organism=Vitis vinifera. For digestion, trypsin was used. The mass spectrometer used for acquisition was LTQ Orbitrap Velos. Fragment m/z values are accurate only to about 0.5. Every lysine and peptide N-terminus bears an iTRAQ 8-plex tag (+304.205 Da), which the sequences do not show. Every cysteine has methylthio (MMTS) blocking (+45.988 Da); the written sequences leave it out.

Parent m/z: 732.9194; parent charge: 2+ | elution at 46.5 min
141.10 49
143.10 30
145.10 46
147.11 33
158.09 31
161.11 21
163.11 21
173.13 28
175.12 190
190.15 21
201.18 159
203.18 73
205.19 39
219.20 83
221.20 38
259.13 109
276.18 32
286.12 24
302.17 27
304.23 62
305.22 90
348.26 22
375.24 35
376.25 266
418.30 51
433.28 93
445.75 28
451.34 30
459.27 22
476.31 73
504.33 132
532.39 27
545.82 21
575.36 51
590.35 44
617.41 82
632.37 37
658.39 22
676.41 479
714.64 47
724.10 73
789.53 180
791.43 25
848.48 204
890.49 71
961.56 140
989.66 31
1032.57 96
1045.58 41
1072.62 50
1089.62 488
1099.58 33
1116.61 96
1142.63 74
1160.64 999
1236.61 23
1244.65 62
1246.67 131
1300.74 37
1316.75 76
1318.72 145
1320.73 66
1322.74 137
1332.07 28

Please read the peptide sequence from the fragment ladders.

The precursor m/z of 732.9194 at charge 2+ translates to a neutral mass of 1463.824 Da.

Start at 19.018 (water plus a proton) and follow the y series from the C-terminus:
y1 175.12: +156.10 = R
y2 276.18: +101.06 = T
y3 375.24: +99.06 = V
y5 575.36: +200.12 = possibly A + E, or L/I + S, or T + V
y6 676.41: +101.05 = T
y7 791.43: +115.02 = D
y8 848.48: +57.05 = G
y9 961.56: +113.08 = L/I
y10 1032.57: +71.01 = A
y11 1089.62: +57.05 = G
Beyond the last y ion, up to the whole peptide (MH+): 375.21 = A with the terminal +304.21

b series, N-terminal end first, starting from the mass of a proton (1.007):
b1 376.25: +375.24 = A with the terminal +304.21
b2 433.28: +57.03 = G
b3 504.33: +71.05 = A
b4 617.41: +113.08 = L/I
b6 789.53: +172.12 = possibly A + T, or D + G
b7 890.49: +100.96 = T
b8 989.66: +99.17 = V

Across the two ladders, b 989.66 to the complement of y 375.24: 100.94 = T

Sequence matched: AGALGDTVTVTR (theoretical mass 1463.825 Da). Note that the steps do not separate L from I.

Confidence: 0.99
Peak assignments:
ion	m/z
y_1-NH3	158.09
y_1	175.12
y_2-NH3	259.13
y_2	276.18
a_1	348.26
y_3	375.24
b_1	376.25
b_2	433.28
y_4-NH3	459.27
b_3	504.33
y_5	575.36
b_4	617.41
y_6-H2O	658.39
y_6	676.41
prec-H2O 2+	724.10
b_6	789.53
y_7	791.43
y_8	848.48
b_7	890.49
y_9	961.56
b_8	989.66
y_10	1032.57
y_11	1089.62